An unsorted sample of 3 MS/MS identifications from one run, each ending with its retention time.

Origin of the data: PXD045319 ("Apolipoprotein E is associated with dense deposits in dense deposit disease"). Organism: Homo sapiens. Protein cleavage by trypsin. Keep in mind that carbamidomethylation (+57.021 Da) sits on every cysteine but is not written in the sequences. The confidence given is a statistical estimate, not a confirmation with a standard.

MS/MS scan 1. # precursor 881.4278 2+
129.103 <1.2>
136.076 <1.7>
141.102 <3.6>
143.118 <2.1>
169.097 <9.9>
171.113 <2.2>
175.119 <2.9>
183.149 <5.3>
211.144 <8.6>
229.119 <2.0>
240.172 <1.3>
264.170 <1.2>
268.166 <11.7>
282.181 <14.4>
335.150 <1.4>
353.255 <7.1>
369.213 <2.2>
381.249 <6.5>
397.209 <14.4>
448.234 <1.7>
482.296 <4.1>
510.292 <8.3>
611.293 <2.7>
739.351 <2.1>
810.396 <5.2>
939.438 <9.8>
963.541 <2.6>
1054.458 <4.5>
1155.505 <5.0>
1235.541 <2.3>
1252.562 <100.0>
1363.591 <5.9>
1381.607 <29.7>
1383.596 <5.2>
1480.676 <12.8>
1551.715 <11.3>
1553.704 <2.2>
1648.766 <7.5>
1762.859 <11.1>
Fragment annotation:
mz,ion
175.119,y1 +R
335.150,y2 +C
448.234,y3 +L
611.293,y4 +Y
739.351,y5 +Q
810.396,y6 +A
939.438,y7 +Q[Deamidated]
1054.458,y8 +D
1155.505,y9 +T
1252.562,y10 +P
1381.607,y11 +E
1480.676,y12 +V
1551.715,y13 +A
1648.766,y14 +P
211.144,b2 +LP
282.181,b3 +A
381.249,b4 +V
510.292,b5 +E
1235.541,y10-NH3
1363.591,y11-H2O
264.170,b3-H2O
183.149,a2
353.255,a4
482.296,a5
141.102,int PA-CO
143.118,int AV-CO
169.097,int PA
171.113,int AV
229.119,int VE
268.166,int PAV
397.209,int PAVE
136.076,Imm-Y
ID: LPAVEPTDQ[Deamidated]AQYLCR (0.99)
Eluted at 42.0 min

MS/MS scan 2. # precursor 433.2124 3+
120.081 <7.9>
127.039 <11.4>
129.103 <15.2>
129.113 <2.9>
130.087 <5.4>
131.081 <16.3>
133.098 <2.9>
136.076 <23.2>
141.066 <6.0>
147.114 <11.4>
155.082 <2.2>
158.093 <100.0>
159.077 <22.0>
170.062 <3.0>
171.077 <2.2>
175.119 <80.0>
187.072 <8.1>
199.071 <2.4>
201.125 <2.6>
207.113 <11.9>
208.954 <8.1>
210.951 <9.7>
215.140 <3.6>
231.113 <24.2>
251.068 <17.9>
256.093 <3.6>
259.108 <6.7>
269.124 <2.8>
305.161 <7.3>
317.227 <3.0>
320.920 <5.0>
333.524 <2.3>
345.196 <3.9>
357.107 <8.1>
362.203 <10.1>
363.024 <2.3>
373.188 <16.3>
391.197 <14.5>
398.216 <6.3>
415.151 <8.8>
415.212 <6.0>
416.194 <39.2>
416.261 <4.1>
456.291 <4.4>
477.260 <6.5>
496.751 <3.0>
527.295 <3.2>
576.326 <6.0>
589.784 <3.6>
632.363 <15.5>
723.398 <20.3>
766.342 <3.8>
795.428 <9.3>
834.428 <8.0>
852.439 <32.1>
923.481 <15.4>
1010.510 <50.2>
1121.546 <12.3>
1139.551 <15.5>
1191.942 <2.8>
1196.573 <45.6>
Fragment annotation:
mz,ion
175.119,y1 +R
317.227,y2 +K[Methyl]
477.260,y3 +C
576.326,y4 +V
723.398,y5 +F
362.203,y5 2+
852.439,y6 +E
923.481,y7 +A
1010.510,y8 +S
1139.551,y9 +E
1196.573,y10 +G
159.077,b2 +TG
158.093,y1-NH3
834.428,y6-H2O
496.751,y8-H2O 2+
1121.546,y9-H2O
589.784,y10-H2O 2+
141.066,b2-H2O
131.081,a2
187.072,int GE
120.081,Imm-F
129.113,Imm-R
ID: TGESAEFVCK[Methyl]R (0.90)
Eluted at 14.7 min

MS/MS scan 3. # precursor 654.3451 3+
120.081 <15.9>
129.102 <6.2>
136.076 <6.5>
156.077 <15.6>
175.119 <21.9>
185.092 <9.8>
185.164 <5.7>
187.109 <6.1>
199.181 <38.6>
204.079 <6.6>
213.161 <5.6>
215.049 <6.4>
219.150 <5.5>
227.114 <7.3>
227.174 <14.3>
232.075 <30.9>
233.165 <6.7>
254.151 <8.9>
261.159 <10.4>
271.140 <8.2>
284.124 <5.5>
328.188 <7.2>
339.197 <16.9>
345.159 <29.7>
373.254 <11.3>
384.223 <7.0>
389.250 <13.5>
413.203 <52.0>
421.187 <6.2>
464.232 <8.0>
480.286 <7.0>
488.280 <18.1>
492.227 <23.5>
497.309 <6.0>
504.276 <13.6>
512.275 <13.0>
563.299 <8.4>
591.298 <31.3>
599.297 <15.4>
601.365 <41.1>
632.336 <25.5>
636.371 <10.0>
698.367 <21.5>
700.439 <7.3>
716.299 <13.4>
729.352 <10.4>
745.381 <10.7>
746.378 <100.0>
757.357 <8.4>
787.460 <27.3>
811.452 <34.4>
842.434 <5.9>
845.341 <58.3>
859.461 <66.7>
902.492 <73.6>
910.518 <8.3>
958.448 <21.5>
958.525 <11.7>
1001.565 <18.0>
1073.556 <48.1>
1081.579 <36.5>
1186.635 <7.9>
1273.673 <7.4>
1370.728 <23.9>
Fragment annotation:
mz,ion
175.119,y1 +R
389.250,y3 +TL
504.276,y4 +N[Deamidated]
632.336,y5 +Q
746.378,y6 +N
859.461,y7 +L
958.525,y8 +V
1073.556,y9 +D
1186.635,y10 +I
1273.673,y11 +S
1370.728,y12 +P
232.075,b2 +AC
345.159,b3 +L
492.227,b4 +F
591.298,b5 +V
729.352,y6-NH3
842.434,y7-NH3
204.079,a2
464.232,a4
563.299,a5
185.092,int PS
185.164,int VL-CO
213.161,int VL
233.165,int LF-CO
261.159,int LF
328.188,int IDV
413.203,int PSID
421.187,int CLF
120.081,Imm-F
ID: ACLFVPSIDVLNQN[Deamidated]TLR (0.98)
Eluted at 72.5 min